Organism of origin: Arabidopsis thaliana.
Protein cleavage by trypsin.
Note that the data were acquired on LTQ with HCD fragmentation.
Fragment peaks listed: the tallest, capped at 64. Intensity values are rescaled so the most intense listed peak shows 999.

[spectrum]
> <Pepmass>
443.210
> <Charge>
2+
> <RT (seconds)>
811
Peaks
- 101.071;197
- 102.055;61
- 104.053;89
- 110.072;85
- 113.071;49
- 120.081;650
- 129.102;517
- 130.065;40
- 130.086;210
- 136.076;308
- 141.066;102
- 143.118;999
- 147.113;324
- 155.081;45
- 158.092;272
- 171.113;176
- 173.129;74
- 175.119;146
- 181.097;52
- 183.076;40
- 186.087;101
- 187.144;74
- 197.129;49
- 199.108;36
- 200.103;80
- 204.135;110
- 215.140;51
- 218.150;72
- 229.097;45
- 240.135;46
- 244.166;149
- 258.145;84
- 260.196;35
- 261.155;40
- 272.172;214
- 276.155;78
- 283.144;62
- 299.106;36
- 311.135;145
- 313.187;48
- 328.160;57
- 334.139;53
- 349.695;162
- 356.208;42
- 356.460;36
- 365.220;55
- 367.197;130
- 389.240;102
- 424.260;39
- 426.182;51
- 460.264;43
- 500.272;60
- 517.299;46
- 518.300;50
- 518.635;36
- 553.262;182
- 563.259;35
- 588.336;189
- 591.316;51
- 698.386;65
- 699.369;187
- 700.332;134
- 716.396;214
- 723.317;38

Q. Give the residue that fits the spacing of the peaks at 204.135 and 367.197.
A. A residue mass of 163.063, that of tyrosine (Y), matches the observed gap of 163.062.

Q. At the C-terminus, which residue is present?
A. It is lysine (K).

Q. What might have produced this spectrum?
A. {"NAFGEYGK": "99%"}

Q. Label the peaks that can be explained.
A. 102.055 -> E immonium, 120.081 -> F immonium, 129.102 -> y1-H2O, 130.086 -> y1-NH3, 136.076 -> Y immonium, 147.113 -> y1, 158.092 -> a2, 186.087 -> b2, 204.135 -> y2, 334.139 -> int. FGE, 367.197 -> y3, 553.262 -> y5, 700.332 -> y6

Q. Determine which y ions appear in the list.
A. y1, y2, y3, y5 and y6.

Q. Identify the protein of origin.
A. Polyadenylate-binding protein 2 (PAB2, P42731), residues 233 to 240.

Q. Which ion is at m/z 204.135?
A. m/z 204.135 is y2: the last 2 residues (GK), charge 1+.

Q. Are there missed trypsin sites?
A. No missed sites.